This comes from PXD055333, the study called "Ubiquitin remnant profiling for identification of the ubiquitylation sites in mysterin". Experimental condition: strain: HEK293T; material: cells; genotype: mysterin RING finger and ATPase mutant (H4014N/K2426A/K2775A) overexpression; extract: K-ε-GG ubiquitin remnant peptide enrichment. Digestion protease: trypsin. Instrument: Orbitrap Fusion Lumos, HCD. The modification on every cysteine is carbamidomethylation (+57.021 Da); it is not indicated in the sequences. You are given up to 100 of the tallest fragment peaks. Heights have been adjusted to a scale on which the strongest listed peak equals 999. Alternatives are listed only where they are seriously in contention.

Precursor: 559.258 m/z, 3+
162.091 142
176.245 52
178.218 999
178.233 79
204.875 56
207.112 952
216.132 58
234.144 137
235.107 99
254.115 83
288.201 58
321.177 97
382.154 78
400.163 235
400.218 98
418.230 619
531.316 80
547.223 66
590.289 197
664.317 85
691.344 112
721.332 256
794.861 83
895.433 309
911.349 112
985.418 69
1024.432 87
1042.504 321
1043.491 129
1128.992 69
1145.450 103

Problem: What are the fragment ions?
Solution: a2 = 207.112 | y2-H2O = 216.132 | y2 = 234.144 | b2 = 235.107 | y3 = 321.177 | int. DFH = 400.163 | y4-H2O = 400.218 | y4 = 418.230 | y5 = 531.316 | y10++ = 590.289 | y6 = 691.344 | y12++ = 721.332 | y13++ = 794.861 | y8 = 895.433 | b8 = 985.418 | y9 = 1042.504 | b9 = 1145.450

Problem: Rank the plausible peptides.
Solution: {"SFDFHFGFCIPSSK": "99%"}

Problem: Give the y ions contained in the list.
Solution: y2, y3, y4, y5, y6, y8, y9, y10, y12 and y13.

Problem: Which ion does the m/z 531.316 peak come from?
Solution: Ion: y5. m/z: 531.316. Corresponds to the last 5 residues (IPSSK), charge 1+.